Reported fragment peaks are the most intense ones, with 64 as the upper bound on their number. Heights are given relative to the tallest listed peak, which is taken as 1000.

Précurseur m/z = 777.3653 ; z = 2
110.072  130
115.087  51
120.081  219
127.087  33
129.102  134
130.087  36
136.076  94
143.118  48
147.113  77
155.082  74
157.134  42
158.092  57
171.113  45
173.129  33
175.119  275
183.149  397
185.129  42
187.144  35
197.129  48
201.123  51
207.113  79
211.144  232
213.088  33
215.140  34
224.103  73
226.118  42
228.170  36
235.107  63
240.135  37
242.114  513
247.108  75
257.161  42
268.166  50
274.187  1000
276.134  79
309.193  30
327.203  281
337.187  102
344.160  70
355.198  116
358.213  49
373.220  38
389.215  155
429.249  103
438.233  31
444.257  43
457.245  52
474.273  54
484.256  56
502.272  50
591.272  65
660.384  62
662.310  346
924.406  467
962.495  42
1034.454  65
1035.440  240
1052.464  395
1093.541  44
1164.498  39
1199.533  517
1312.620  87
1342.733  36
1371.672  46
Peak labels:
| m/z | ion |
|---|---|
| 175.119 | y1 +R |
| 274.187 | y2 +V |
| 389.215 | y3 +D |
| 591.272 | y5 +SD |
| 662.310 | y6 +A |
| 924.406 | y8 +FD |
| 1052.464 | y9 +Q |
| 1199.533 | y10 +F |
| 1312.620 | y11 +L |
| 242.114 | b3 +SGP |
| 355.198 | b4 +L |
| 502.272 | b5 +F |
| 158.092 | y1-NH3 |
| 257.161 | y2-NH3 |
| 1034.454 | y9-H2O |
| 1035.440 | y9-NH3 |
| 224.103 | b3-H2O |
| 337.187 | b4-H2O |
| 484.256 | b5-H2O |
| 327.203 | a4 |
| 474.273 | a5 |
| 127.087 | int(GP-CO) |
| 155.082 | int(GP) |
| 183.149 | int(PL-CO) |
| 211.144 | int(PL) |
| 268.166 | int(GPL) |
| 276.134 | int(FQ) |
| 358.213 | int(PLF) |
| 120.081 | F immonium |
Sequence: SGPLFQFDASDDVR (confidence 0.99)
Formula: C68H100N18O24
Explained intensity: 76%
Cleavages seen: 9 of 13
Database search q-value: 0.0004
Neutral mass: 1552.716 Da
Order not shown by the fragments: S1-P3, F7-D8, S10-D11

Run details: Species listed for the study: Spodoptera frugiperda and Trichoplusia ni. Conditions of this sample: strain: Sf21; material: cells; extract: tryptic peptides, high pH reversed-phase prefractionated; method: MaxQuant Andromeda peak list, HCD FTMS. Proteins were cut into peptides with trypsin. These are deconvoluted peaks, so an ion of higher charge, the precursor included, can appear at its 1+ m/z.